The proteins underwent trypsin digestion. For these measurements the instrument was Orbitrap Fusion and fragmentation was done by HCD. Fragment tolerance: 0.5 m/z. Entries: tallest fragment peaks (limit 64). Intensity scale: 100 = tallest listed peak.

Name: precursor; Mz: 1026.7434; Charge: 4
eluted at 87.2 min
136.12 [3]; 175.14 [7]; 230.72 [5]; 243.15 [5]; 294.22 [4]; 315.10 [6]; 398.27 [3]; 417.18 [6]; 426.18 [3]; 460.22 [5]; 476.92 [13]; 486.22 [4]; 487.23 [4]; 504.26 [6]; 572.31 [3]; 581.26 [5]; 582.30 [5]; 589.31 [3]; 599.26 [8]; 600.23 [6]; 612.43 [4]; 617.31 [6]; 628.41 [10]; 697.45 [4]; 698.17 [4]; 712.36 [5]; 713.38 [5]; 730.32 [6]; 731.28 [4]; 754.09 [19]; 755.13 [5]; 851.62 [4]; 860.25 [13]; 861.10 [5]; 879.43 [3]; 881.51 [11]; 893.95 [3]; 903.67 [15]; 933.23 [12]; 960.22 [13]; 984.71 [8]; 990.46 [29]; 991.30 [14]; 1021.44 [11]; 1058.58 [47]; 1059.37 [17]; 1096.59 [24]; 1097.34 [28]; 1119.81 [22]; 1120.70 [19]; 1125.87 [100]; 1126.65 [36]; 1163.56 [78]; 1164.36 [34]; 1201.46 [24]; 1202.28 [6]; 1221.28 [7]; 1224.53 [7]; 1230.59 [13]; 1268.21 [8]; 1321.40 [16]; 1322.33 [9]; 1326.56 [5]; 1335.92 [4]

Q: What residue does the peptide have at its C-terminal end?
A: It is arginine (R).

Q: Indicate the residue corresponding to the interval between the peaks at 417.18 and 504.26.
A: Gap: 87.08 | Match: serine (S) | Residue mass: 87.03

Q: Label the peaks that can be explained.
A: 460.22 y3 +RER, 230.72 y3++, 426.18 y6++ +LYD, 476.92 y7++ +T, 612.43 y10++ +GVD, 697.45 y12++ +GL, 754.09 y13++ +L, 860.25 y15++ +PD, 903.67 y16++ +S, 960.22 y17++ +L, 1221.28 y22++, 1321.40 y24++ +AE, 881.51 y24+++, 933.23 y26+++ +GV, 990.46 y28+++ +GN, 1058.58 y30+++ +GF, 1096.59 y31+++ +D, 1125.87 y32+++ +S, 417.18 b4, 504.26 b5 +S, 617.31 b6 +L, 730.32 b7 +L, 486.22 b5-H2O, 599.26 b6-H2O, 712.36 b7-H2O, 713.38 b7-NH3, 589.31 a6, 1163.56 y21++ or y33+++, 136.12 immonium Y

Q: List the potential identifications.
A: SSQNSLLSDGFGNGVAEDHNGVLSPDLGLGVDTLYDRER
Certainty: 99%

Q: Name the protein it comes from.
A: Tensin-3 (Tns3, Q5SSZ5), residues 515 to 553.

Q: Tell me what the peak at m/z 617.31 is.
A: The annotation at m/z 617.31 is b6, which stands for the first 6 residues (SSQNSL), charge 1+.

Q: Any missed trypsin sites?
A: 1, namely after R37.